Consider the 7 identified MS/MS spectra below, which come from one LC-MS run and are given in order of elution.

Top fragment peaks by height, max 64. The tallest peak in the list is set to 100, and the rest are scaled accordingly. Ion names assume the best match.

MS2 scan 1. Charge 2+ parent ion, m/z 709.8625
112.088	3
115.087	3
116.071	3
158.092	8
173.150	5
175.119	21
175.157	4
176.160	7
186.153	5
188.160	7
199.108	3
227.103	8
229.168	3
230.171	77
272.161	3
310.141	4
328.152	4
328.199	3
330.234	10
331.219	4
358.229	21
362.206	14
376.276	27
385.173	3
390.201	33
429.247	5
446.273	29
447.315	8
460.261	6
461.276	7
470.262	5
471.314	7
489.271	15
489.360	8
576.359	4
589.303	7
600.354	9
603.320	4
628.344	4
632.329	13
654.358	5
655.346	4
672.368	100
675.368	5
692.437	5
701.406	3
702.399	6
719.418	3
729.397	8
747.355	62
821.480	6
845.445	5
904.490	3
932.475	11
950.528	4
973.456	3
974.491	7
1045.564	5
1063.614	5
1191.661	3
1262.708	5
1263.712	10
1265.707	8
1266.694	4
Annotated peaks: 672.37 (y6); 230.17 (intact tag); 747.36 (b4); 390.20 (b1); 446.27 (y4); 175.12 (y1); 489.27 (b2); 362.21 (a1); 632.33 (b3); 227.10 (int. PE); 158.09 (y1-NH3); 461.28 (a2); 429.25 (y4-NH3); 654.36 (y6-H2O); 655.35 (y6-NH3); 328.15 (int. PET); 310.14 (int. PET-H2O); 385.17 (int. PETG); 328.20 (y3-NH3); 973.46 (b6); 112.09 (imm(R-NH3)); 272.16 (int. TGL); 199.11 (int. PE-CO)
Assignment: [+229.1629]-C[+57.0215]VE[+14.0157]DPETGLR
Confidence: 0.90
Chemical formula: C56[13C]4H100N15[15N]O21S
Calculated monoisotopic mass: 1417.7074 Da
Share of listed intensity explained: 62%
Protein: Plectin (Plec, Q9QXS1)
Taxon: Mus musculus

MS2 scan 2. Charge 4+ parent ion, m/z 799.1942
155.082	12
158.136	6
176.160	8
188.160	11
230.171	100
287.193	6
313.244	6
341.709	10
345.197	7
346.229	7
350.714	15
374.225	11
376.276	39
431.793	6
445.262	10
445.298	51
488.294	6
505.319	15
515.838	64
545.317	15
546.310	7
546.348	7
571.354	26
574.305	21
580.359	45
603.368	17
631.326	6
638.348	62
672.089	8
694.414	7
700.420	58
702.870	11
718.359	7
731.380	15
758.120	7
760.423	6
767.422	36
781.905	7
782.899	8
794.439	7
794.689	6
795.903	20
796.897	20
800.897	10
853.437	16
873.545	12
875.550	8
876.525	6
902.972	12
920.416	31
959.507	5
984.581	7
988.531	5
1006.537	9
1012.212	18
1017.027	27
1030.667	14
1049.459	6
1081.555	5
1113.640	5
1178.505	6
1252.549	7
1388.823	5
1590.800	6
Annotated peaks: 230.17 (intact tag); 515.84 (y5^2); 580.36 (y6^2); 376.28 (y1); 920.42 (b8); 1017.03 (b16^2); 571.35 (y6-H2O^2); 574.31 (b4); 796.90 (b12^2); 853.44 (b13^2); 505.32 (y2); 1030.67 (y5); 902.97 (b14^2); 374.23 (b2); 445.26 (b3); 672.09 (y12^3); 758.12 (y14^3); 346.23 (a2); 794.44 (precursor-NH3^4); 718.36 (b6); 694.41 (y8^2); 546.31 (a4); 1178.51 (b10); 488.29 (y2-NH3); 794.69 (precursor-NH3^4 iso1); 1049.46 (b9); 287.19 (b1); 631.33 (b5); 431.79 (y3^2); 1081.56 (b17^2); 959.51 (b15^2)
Assignment: [+229.1629]-GSAEGSSDEEGK[+229.1629]LVIDEPAK[+229.1629]EK[+229.1629] picked at isotope +2
Confidence: 0.99
Chemical formula: C126[13C]16H235N29[15N]4O48
Calculated monoisotopic mass: 3190.7380 Da
Share of listed intensity explained: 53%
Protein: Hepatoma-derived growth factor (Hdgf, P51859)
Taxon: Mus musculus

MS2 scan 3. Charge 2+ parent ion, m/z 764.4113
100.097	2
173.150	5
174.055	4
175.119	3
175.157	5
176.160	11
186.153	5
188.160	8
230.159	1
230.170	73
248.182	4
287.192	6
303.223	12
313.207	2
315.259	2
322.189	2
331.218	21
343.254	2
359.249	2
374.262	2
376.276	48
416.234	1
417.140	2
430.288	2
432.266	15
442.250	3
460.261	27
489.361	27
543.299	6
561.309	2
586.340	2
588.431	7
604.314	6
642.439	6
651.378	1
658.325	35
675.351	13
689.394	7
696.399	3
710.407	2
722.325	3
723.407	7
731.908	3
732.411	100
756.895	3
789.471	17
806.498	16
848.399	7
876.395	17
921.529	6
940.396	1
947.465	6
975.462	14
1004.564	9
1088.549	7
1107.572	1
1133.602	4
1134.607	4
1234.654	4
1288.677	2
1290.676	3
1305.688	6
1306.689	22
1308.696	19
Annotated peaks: 732.41 (precursor-CH4SO^2); 230.17 (intact tag); 376.28 (y1); 658.33 (b4-CH4SO); 489.36 (y2); 460.26 (b2); 331.22 (b1); 789.47 (y4-NH3); 876.40 (b5-CH4SO); 806.50 (y4); 432.27 (a2); 975.46 (b6-CH4SO); 303.22 (a1); 1004.56 (y6-CH4SO); 1088.55 (b7-CH4SO); 588.43 (y3); 543.30 (b3-CH4SO); 921.53 (y5); 1134.61 (y7-CH4SO iso1); 1133.60 (y7-CH4SO); 722.33 (b4); 442.25 (b2-H2O); 359.25 (y1-NH3); 940.40 (b5)
Assignment: [+229.1629]-TEM[+15.9949]DW[+31.9898]VLK[+229.1629]
Confidence: 0.90
Chemical formula: C62[13C]8H112N12[15N]2O21S
Calculated monoisotopic mass: 1526.8056 Da
Share of listed intensity explained: 71%
Protein: Heterogeneous nuclear ribonucleoprotein F (Hnrnpf, Q9Z2X1)
Taxon: Mus musculus

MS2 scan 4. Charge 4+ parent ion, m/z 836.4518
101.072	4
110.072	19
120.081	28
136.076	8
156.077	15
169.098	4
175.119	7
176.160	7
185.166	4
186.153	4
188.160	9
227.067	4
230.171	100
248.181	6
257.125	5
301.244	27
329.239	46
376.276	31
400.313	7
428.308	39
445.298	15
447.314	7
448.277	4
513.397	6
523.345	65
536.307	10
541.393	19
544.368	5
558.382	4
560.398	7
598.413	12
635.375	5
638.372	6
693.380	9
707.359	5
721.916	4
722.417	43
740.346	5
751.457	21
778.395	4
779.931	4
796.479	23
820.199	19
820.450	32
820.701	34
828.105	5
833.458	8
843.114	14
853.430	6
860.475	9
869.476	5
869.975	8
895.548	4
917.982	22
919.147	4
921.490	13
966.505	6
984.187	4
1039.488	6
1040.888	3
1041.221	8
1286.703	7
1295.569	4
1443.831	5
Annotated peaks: 230.17 (intact tag); 523.35 (y2); 329.24 (b1); 722.42 (y8^2); 428.31 (b2); 820.70 (precursor-CH4SO^4 iso2); 820.45 (precursor-CH4SO^4 iso1); 376.28 (y1); 120.08 (imm(F)); 301.24 (a1); 796.48 (b6-CH4SO); 751.46 (y4); 820.20 (precursor-CH4SO^4); 541.39 (b3); 598.41 (b4); 693.38 (int. N[+0.9840]GK[+229.1629]Y); 860.48 (b6); 136.08 (imm(Y)); 400.31 (a2); 513.40 (a3); 638.37 (y3); 1443.83 (y8); 828.11 (y17^3); 895.55 (b7-CH4SO); 779.93 (y9^2)
Assignment: [+229.1629]-VVIGM[+15.9949]DVAASEFYRN[+0.9840]GK[+229.1629]YDLDFK[+229.1629] picked at isotope +1
Confidence: 0.90
Chemical formula: C144[13C]12H240N31[15N]3O44S
Calculated monoisotopic mass: 3340.7622 Da
Share of listed intensity explained: 68%
Protein: Beta-enolase (Eno3, P21550)
Taxon: Mus musculus

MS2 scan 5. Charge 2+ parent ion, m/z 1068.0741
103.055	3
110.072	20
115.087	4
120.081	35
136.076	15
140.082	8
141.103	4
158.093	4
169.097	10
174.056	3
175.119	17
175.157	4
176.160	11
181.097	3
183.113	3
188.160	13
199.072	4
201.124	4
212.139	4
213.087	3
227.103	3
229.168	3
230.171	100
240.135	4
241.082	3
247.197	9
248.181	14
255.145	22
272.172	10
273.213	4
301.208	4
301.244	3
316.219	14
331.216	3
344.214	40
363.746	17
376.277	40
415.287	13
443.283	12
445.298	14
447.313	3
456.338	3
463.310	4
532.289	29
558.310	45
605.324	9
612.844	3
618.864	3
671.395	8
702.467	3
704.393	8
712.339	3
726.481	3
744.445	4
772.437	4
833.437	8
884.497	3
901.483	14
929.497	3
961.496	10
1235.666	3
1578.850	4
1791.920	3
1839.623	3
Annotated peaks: 230.17 (intact tag); 558.31 (b3); 344.21 (b1); 120.08 (imm(F)); 532.29 (y4); 255.15 (y2-NH3); 175.12 (y1); 136.08 (imm(Y)); 901.48 (b6); 316.22 (a1); 415.29 (a2); 443.28 (b2); 272.17 (y2); 671.40 (b4); 772.44 (b5); 744.45 (y6); 158.09 (y1-NH3); 1791.92 (y15)
Assignment: [+229.1629]-NVDLTEFQTNLVPYPR
Confidence: 0.99
Chemical formula: C94[13C]4H152N23[15N]O29
Calculated monoisotopic mass: 2134.1262 Da
Share of listed intensity explained: 57%

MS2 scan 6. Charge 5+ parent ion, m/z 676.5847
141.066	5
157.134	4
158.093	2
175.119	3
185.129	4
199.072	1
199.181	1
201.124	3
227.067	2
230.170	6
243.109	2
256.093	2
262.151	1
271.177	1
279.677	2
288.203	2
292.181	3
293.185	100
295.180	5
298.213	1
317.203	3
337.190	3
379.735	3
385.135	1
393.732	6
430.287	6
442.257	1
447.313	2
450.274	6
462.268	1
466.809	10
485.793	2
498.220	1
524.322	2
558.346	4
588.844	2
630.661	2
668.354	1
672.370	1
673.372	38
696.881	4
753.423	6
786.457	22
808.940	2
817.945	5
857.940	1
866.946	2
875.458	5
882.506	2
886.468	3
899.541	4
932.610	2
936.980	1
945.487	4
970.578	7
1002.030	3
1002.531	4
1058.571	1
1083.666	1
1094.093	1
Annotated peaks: 673.37 (b4); 786.46 (b5); 970.58 (b7); 430.29 (b2); 230.17 (intact tag); 558.35 (b3); 899.54 (b6); 175.12 (y1); 317.20 (b1); 158.09 (y1-NH3); 298.21 (int. IIA); 1083.67 (b8)
Assignment: [+229.1629]-SLQDIIAILGM[+15.9949]DELSEEDK[+229.1629]LTVSRAR picked at isotope +2
Confidence: 0.90
Chemical formula: C139[13C]8H252N36[15N]2O49S
Calculated monoisotopic mass: 3375.8325 Da
Share of listed intensity explained: 30%
Protein: ATP synthase F(1) complex catalytic subunit beta, mitochondrial (Atp5f1b, P56480)
Taxon: Mus musculus

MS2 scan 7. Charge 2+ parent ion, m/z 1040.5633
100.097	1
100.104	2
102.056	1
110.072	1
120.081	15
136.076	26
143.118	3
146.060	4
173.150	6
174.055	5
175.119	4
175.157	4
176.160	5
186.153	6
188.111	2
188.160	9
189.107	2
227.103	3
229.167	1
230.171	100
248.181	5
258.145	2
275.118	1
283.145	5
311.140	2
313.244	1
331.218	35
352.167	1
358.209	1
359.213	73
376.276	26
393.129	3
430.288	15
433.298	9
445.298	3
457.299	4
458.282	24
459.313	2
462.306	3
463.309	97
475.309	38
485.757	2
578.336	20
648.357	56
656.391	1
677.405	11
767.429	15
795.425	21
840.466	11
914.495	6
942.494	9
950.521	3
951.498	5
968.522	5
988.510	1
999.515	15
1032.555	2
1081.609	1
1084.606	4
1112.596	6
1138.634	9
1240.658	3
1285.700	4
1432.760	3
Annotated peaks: 230.17 (intact tag); 463.31 (y2); 359.21 (b1); 648.36 (b3); 331.22 (a1); 136.08 (imm(Y)); 376.28 (y1); 458.28 (b2); 795.43 (b4); 578.34 (y3); 767.43 (a4); 120.08 (imm(F)); 999.52 (b6); 430.29 (a2); 840.47 (y5); 677.41 (y4); 942.49 (b5); 1138.63 (y8); 1112.60 (b7); 914.50 (a5); 951.50 (y6-NH3); 968.52 (y6); 1285.70 (y9); 1084.61 (a7); 1432.76 (y10); 1240.66 (b8); 950.52 (y6-H2O); 445.30 (y2-H2O); 352.17 (int. FFG); 1081.61 (y7); 102.06 (imm(E))
Assignment: [+229.1629]-EVW[+3.9949]FFGLQYVDSK[+229.1629]
Confidence: 0.90
Chemical formula: C94[13C]8H148N18[15N]2O26
Calculated monoisotopic mass: 2079.1083 Da
Share of listed intensity explained: 82%
Protein: Radixin (Rdx, P26043)
Taxon: Mus musculus

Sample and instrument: The sample derives from Mus musculus. Conditions of this sample: strain: C57BL/6 background; material: tibialis anterior muscle; health: mixed: healthy and Duchenne muscular dystrophy models; multiplexed genotypes: wild type, mdx, mdx52 (3 mice each); fraction: IEF fraction 36. Digestion protease: trypsin. Instrument: Q Exactive (fragmentation by HCD).